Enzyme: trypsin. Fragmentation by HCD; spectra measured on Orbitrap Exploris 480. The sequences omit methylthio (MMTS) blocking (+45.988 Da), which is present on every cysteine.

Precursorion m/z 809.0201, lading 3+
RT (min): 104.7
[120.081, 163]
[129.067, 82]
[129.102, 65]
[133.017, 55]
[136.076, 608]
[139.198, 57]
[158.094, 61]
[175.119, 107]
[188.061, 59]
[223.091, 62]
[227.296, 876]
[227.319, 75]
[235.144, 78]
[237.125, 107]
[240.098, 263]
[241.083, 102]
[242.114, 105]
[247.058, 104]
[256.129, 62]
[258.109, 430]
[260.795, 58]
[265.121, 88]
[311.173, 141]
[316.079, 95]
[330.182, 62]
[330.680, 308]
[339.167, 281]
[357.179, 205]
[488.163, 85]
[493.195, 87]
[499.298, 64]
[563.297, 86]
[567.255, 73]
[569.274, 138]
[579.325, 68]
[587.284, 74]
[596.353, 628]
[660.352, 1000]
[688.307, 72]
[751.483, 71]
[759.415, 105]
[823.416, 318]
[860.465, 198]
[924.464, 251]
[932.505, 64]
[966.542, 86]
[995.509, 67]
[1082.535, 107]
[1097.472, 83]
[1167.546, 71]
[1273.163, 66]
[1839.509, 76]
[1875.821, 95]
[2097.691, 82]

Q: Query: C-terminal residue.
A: R, that is, arginine.

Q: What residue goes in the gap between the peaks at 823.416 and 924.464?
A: Observed difference: 101.048. Matching residue: threonine (T). Residue mass: 101.048.

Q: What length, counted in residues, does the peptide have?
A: Residue count: 20.

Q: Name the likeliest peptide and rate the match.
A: EQVFTYVDDPCSATYPLM(+15.99)QR
Chance of being right: 0.99
Not ruled out: none found

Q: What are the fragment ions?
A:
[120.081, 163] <immonium F>
[129.067, 82] <n/a>
[129.102, 65] <n/a>
[133.017, 55] <n/a>
[136.076, 608] <immonium Y>
[139.198, 57] <n/a>
[158.094, 61] <y_1-NH3>
[175.119, 107] <y_1>
[188.061, 59] <n/a>
[223.091, 62] <n/a>
[227.296, 876] <n/a>
[227.319, 75] <n/a>
[235.144, 78] <n/a>
[237.125, 107] <TY-CO internal>
[240.098, 263] <b_2-H2O>
[241.083, 102] <b_2-NH3>
[242.114, 105] <n/a>
[247.058, 104] <PC internal>
[256.129, 62] <n/a>
[258.109, 430] <b_2>
[260.795, 58] <n/a>
[265.121, 88] <TY internal>
[311.173, 141] <n/a>
[316.079, 95] <n/a>
[330.182, 62] <n/a>
[330.680, 308] <y_5++>
[339.167, 281] <b_3-H2O>
[357.179, 205] <b_3>
[488.163, 85] <n/a>
[493.195, 87] <YVDD internal>
[499.298, 64] <y_4-CH4SO>
[563.297, 86] <y_4>
[567.255, 73] <n/a>
[569.274, 138] <n/a>
[579.325, 68] <n/a>
[587.284, 74] <b_5-H2O>
[596.353, 628] <y_5-CH4SO>
[660.352, 1000] <y_5>
[688.307, 72] <n/a>
[751.483, 71] <n/a>
[759.415, 105] <y_6-CH4SO>
[823.416, 318] <y_6>
[860.465, 198] <y_7-CH4SO>
[924.464, 251] <y_7>
[932.505, 64] <n/a>
[966.542, 86] <n/a>
[995.509, 67] <y_8>
[1082.535, 107] <y_9>
[1097.472, 83] <b_9>
[1167.546, 71] <n/a>
[1273.163, 66] <n/a>
[1839.509, 76] <n/a>
[1875.821, 95] <n/a>
[2097.691, 82] <n/a>